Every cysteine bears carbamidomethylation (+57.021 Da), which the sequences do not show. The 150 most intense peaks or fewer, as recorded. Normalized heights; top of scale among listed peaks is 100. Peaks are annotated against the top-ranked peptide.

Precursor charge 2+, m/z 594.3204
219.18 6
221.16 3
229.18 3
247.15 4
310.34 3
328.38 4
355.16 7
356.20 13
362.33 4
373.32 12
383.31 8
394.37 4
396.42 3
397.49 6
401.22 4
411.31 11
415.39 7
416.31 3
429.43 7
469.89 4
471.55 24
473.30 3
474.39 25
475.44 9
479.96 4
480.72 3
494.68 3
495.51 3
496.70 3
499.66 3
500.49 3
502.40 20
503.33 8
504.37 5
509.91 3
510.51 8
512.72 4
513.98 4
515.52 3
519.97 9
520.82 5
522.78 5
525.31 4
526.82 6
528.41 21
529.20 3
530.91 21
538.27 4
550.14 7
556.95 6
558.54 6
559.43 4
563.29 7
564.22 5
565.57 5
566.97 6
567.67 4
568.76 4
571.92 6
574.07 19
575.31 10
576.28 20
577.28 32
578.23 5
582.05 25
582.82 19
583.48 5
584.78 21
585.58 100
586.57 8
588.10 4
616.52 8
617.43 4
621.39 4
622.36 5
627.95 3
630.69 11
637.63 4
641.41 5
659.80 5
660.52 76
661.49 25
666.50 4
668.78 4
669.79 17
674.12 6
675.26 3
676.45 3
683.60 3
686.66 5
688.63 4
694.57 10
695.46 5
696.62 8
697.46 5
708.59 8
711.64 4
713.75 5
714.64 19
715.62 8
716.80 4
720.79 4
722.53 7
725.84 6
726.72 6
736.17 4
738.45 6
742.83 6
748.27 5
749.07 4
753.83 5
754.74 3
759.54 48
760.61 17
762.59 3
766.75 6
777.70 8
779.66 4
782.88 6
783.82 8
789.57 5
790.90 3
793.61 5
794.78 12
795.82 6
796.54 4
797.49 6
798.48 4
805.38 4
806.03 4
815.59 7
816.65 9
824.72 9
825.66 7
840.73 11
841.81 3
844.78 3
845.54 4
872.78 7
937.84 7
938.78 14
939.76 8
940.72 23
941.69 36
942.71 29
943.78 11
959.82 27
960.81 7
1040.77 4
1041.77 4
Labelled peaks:
- y3, 373.32
- y4, 474.39
- y5, 660.52
- y6, 759.54
- b2, 229.18
- b4, 429.43
- b5, 528.41
- b6, 714.64
- b7, 815.59
- b4-H2O, 411.31
- b7-H2O, 797.49
- prec-H2O++, 585.58
- y4 isotope, 475.44
- y5 isotope, 661.49
- b6 isotope, 715.62
- y6 isotope, 760.61
Best hit: LDSLVWTPEK (firm)
Chemical formula: C55H86N12O17 | Monoisotopic mass: 1186.6234 Da | Mass error: +2.4 ppm | Matched intensity: 29% | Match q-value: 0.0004 | Order taken from the database: L1-D2, S3-L4, P8-K10

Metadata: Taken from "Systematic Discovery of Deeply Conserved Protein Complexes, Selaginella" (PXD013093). The sample under study is from Selaginella moellendorffii. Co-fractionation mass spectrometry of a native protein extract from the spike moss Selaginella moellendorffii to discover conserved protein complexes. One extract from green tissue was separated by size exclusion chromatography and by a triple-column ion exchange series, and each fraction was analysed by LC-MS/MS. The sample: run type: fraction series; material: green tissue; extract: native protein extract, size exclusion chromatography; fraction: SEC fraction 30. Cleavage enzyme: trypsin. These spectra were measured on Orbitrap Fusion Lumos. Low-resolution MS/MS; allow 0.5 m/z on fragment masses.